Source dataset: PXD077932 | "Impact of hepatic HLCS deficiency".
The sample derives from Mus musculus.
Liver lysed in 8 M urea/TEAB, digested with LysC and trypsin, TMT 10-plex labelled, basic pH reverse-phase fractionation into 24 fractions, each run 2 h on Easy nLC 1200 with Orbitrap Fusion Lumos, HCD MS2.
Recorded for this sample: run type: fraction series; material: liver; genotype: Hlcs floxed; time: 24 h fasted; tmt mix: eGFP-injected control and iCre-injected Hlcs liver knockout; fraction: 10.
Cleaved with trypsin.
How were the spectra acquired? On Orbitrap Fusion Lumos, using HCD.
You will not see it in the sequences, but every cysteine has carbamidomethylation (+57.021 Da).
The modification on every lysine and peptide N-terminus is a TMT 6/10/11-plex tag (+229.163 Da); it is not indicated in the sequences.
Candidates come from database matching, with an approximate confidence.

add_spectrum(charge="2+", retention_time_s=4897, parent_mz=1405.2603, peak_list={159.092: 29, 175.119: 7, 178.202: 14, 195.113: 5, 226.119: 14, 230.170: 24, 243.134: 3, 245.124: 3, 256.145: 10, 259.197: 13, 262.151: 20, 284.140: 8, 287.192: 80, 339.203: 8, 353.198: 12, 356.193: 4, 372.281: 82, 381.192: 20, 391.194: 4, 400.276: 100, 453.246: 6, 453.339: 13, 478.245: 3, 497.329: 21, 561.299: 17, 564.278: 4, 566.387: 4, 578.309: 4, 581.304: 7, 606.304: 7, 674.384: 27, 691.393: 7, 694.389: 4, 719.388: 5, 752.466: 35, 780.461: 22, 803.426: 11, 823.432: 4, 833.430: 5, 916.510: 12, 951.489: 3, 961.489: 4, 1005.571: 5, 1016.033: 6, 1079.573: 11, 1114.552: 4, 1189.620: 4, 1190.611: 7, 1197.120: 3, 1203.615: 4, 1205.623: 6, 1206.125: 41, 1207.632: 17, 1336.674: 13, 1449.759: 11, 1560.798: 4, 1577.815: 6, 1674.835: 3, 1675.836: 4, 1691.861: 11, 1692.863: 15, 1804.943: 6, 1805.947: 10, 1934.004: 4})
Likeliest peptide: GLPPWPQLNQLEQYLEIGLESR
Certainty: 0.99
Modified residues: only the fixed ones; Precursor mass error: +1.7 ppm; Explained intensity: 85%; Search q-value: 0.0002; Protein match: Carboxylesterase 3B (Ces3b, Q8VCU1); Location: 513-534; Taxon: Mus musculus; Neutral mass: 2808.506 Da; Residues the ladder does not order: P4-W5, P6-Q7, G18-L19
Ion assignments: imm(W) at 159.092 | y1 at 175.119 | internal PP at 195.113 | internal PQ at 226.119 | whole tag at 230.170 | internal LE at 243.134 | y2-NH3 at 245.124 | internal PW-CO at 256.145 | a1 at 259.197 | y2 at 262.151 | internal PW at 284.140 | b1 at 287.192 | internal PQL at 339.203 | internal QLN at 356.193 | a2 at 372.281 | internal PPW at 381.192 | y3 at 391.194 | b2 at 400.276 | internal PQLN at 453.246 | internal PPWP at 478.245 | b3 at 497.329 | y5 at 561.299 | internal PQLNQ at 581.304 | internal PPWPQ at 606.304 | y6 at 674.384 | internal PQLNQL at 694.389 | internal PPWPQL at 719.388 | a5 at 752.466 | b5 at 780.461 | y7 at 803.426 | y8 at 916.510 | b7 at 1005.571 | y9 at 1079.573 | y10-H2O at 1189.620 | y10-NH3 at 1190.611 | y20-NH3++ at 1197.120 | y20++ at 1205.623 | y10 at 1207.632 | y11 at 1336.674 | y12 at 1449.759 | y13-NH3 at 1560.798 | y13 at 1577.815 | y14-NH3 at 1674.835 | y14-NH3 isotope at 1675.836 | y14 at 1691.861 | y14 isotope at 1692.863 | y15 at 1804.943 | y15 isotope at 1805.947